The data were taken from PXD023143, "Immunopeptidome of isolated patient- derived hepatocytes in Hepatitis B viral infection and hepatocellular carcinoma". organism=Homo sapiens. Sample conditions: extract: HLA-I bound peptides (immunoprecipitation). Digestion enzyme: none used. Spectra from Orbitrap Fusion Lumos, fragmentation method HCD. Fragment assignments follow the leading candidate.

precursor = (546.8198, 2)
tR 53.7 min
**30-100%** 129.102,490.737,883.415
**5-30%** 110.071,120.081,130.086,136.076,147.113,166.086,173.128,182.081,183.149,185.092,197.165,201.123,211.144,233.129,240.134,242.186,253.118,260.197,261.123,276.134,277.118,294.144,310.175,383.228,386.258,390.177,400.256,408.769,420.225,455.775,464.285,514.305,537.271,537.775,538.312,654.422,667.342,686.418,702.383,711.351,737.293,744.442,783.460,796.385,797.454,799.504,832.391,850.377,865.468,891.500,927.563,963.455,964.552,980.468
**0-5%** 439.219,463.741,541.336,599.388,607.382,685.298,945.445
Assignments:
y1: 182.081
y2: 310.175
y3: 439.219
y7: 865.468
b5: 541.336
b6: 654.422
b7: 783.460
b2-NH3: 211.144
b7-H2O++: 383.228
precursor-NH3++: 538.312
Imm-Y: 136.076
Match: KVAELLEKY
Match probability: 0.98
Molecular formula: C51H85N11O15
Calculated mass: 1091.6227 Da
Protein: Protein FAM83H (FAM83H, Q6ZRV2)
Location: 733-741
Protein's organism: Homo sapiens
Neutral mass: 1091.625 Da
Residues whose order the peaks leave open: K1-V2, A3-L5
Likely interfering peptide: KQKLTSIQF (2+), giving y1 166.086, y2 294.144, b5 599.388, b6 686.418, b7 799.504, b8 927.563, y8 964.552